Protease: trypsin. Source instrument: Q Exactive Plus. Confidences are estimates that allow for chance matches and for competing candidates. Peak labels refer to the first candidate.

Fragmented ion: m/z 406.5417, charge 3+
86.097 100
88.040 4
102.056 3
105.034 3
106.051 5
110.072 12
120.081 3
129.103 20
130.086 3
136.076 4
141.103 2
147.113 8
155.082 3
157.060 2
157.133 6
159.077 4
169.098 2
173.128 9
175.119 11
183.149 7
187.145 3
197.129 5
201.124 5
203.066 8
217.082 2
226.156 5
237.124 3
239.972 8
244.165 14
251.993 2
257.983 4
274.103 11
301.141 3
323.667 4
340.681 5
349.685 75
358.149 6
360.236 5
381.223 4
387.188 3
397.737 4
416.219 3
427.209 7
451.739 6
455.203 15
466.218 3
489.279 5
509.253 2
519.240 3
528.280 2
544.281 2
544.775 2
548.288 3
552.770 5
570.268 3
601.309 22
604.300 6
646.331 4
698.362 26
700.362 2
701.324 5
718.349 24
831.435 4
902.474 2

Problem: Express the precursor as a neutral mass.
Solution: Applying (m/z − 1.00728) × 3 yields 1216.603 Da.

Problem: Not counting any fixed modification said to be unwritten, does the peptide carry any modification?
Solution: Nope.

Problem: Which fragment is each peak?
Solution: y1+ +R = 175.119; y3+ +GK = 360.236; y4+ +E = 489.279; y5+ +D = 604.300; y6+ +N = 718.349; y7+ +I = 831.435; y7++ = 416.219; y8+ +A = 902.474; y8++ = 451.739; y9++ +D = 509.253; y10++ +S = 552.770; b2+ +LS = 201.124; b4+ +DA = 387.188; y6-NH3+ = 701.324; a2+ = 173.128; internal SDA = 274.103; L/I immonium = 86.097; D immonium = 88.040; E immonium = 102.056

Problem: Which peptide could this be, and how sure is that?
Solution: LSDAINDEGKR
How sure: 99%
Could also be: none

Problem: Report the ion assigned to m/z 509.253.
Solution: The identity of the m/z 509.253 peak is y9++: the last 9 residues (DAINDEGKR), charge 2+.

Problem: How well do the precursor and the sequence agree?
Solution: Theoretical m/z 406.5422; mass error -1.2 ppm.